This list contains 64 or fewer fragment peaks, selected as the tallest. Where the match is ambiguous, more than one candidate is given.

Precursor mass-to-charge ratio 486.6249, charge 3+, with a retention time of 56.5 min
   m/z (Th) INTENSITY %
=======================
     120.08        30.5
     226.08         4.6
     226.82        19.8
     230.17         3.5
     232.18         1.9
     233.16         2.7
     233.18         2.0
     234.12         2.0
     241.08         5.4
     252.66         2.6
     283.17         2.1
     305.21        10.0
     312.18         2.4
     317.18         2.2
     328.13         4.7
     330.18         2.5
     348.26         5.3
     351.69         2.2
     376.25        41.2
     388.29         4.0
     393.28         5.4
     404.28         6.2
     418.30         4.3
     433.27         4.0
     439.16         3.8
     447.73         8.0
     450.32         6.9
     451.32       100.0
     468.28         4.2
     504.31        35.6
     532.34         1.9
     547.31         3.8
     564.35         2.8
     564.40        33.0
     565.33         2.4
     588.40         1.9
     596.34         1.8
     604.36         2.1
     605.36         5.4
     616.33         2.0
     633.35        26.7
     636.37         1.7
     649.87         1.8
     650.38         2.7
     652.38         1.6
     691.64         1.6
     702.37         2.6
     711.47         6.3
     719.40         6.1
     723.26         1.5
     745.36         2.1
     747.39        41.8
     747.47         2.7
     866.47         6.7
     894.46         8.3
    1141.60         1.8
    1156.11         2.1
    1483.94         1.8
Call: [TMTpro]-AQENFIK[TMTpro], 99%
Mods: a TMTpro tag on the N-terminus and a TMTpro tag on K7; Chemical formula: C54[13C]14H110N12[15N]4O18; Calculated monoisotopic mass: 1456.8535 Da; Mass error: -0.4 ppm; Share of listed intensity explained: 71%; Cleavages seen: 6 of 6; Measured neutral mass: 1456.853 Da
Assignments:
immonium F 120.08
cleaved tag 305.21
a1 348.26
b1 376.25
y1 451.32
b2 504.31
y2 564.40
a3 605.36
b3-NH3 616.33
b3 633.35
y3 711.47
a4 719.40
b4 747.39
a5 866.47
b5 894.46

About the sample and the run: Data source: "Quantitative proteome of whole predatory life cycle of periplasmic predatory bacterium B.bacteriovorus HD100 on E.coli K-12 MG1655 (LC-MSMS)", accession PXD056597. The origin of the sample is Bdellovibrio bacteriovorus HD100. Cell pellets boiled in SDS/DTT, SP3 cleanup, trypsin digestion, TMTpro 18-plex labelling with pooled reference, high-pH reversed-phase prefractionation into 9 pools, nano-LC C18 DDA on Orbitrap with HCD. Sample conditions: strain: HD100 and K-12 MG1655; material: cell pellet; genotype: wild type; medium: Ca/HEPES buffer. Digestion: trypsin. Instrument = Orbitrap Fusion Lumos.